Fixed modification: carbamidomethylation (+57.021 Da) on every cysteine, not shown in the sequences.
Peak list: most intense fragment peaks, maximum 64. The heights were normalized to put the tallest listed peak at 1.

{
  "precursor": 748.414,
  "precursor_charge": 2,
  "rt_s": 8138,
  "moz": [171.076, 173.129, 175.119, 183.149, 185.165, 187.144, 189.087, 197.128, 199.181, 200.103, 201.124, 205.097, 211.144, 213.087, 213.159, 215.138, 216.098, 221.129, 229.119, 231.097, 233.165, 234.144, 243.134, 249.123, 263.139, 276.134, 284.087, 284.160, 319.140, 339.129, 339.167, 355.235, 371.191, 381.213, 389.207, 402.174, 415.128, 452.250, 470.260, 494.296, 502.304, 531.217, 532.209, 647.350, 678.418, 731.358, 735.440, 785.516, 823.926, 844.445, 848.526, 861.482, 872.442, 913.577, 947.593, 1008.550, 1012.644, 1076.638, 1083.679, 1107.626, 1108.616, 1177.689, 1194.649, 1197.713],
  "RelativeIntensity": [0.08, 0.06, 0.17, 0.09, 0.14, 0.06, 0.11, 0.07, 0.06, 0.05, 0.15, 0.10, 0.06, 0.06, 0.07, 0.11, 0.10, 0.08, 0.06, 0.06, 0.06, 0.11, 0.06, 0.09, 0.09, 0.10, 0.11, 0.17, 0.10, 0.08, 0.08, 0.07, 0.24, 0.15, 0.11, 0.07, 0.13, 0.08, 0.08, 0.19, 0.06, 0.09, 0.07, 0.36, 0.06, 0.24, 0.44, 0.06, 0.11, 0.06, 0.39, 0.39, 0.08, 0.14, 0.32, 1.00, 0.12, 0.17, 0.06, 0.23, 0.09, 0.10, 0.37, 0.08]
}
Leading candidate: FGNTEVIGAILFSK [99%]
Mods: none | Calculated mass: 1494.8082 Da | Intensity explained: 27% | Backbone bonds with an ion: 10 of 13 | Protein match: NADH-quinone oxidoreductase subunit J (nuoJ2, O67387) | Species: Aquifex aeolicus | Measured neutral mass: 1494.813 Da
Peak identities: 205.097 [b2+] | 234.144 [y2+] | 319.140 [b3+] | 355.235 [internal-IGAI] | 381.213 [y3+] | 402.174 [b4-H2O+] | 494.296 [y4+] | 531.217 [b5-H2O+] | 532.209 [b5-NH3+] | 678.418 [y6+] | 735.440 [y7+] | 848.526 [y8+] | 947.593 [y9+] | 1076.638 [y10+] | 1177.689 [y11+]
Likely co-fragmented peptide: TSLSVFLTPEFVR/2 at m/z 748.41, with 175.119 [y1+] | 189.087 [b2+] | 647.350 [y5+] | 861.482 [y7+] | 1008.550 [y8+] | 1107.626 [y9+] | 1194.649 [y10+]

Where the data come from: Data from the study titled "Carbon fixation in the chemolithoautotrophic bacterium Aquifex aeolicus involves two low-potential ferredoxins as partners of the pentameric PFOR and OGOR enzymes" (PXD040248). The biological material was derived from Aquifex aeolicus. The sample: strain: VF5; material: cells; medium: SME mineral medium with thiosulfate under H2/CO2; time: late exponential phase; extract: total protein extract (5% SDS), S-Trap digestion. Proteins were digested with trypsin. Instrument: Q Exactive; fragmentation: HCD.